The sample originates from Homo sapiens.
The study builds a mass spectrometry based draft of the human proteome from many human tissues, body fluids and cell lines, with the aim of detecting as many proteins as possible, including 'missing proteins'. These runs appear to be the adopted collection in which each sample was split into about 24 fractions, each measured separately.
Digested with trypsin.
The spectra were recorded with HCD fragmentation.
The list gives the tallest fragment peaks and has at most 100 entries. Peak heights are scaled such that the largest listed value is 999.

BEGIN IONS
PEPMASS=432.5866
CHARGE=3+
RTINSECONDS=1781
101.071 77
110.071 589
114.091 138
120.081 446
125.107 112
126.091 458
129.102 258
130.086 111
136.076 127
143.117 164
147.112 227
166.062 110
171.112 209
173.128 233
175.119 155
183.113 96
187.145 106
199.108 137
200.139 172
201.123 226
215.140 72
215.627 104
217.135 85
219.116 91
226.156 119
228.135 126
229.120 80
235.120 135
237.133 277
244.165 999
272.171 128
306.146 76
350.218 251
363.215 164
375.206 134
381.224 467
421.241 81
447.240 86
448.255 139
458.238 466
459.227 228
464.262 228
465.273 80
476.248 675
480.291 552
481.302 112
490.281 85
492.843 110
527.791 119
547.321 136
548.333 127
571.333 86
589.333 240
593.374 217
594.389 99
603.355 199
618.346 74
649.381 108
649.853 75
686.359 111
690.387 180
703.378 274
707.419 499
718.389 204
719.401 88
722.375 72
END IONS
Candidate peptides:
- (ac)-KFGTINIVHPK, probability 0.99
PTMs: acetylation on the N-terminus
Chemical formula: C61H98N16O15
Calculated monoisotopic mass: 1294.7398 Da
Mass error: -1.4 ppm
Matched intensity: 67%
Bond coverage: 9 of 10
Protein: Phosphoserine aminotransferase (PSAT1, Q9Y617)
Position in protein: 117-127
Fragment annotation: 110.071 immonium H, 120.081 immonium F, 129.102 y1-H2O, 130.086 y1-NH3, 143.117 a1, 147.112 y1, 171.112 b1, 187.145 internal-TI-CO, 200.139 internal-IN-CO, 215.140 internal-TI, 226.156 y2-H2O, 228.135 internal-IN, 235.120 internal-HP, 237.133 internal-VH, 244.165 y2, 306.146 internal-FGT, 350.218 internal-IVH, 363.215 y3-H2O, 375.206 b3, 381.224 y3, 448.255 a4, 458.238 b4-H2O, 459.227 b4-NH3, 464.262 internal-NIVH, 476.248 b4, 480.291 y4, 589.333 b5, 593.374 y5, 690.387 y6-NH3, 703.378 b6, 707.419 y6